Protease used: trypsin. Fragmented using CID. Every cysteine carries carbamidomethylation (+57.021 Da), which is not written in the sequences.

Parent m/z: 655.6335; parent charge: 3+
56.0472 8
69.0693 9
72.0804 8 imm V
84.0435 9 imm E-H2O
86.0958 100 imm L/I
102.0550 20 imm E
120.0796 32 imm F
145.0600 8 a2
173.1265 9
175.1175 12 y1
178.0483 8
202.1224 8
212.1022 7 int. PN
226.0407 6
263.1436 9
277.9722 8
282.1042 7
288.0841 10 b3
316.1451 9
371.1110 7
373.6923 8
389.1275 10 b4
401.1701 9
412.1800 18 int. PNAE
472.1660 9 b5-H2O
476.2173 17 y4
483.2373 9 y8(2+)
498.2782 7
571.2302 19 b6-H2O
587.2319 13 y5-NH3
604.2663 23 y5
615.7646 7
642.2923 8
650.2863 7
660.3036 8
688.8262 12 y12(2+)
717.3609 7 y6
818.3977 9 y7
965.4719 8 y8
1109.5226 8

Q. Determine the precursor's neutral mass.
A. Neutral mass = 3 × (m/z − 1.00728) = 1963.879 Da.

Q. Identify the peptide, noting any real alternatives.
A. N(deam)GDTTVPNAEFTLQEGDR (confidence 95%)

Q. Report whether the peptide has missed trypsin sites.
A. Missed sites: 0.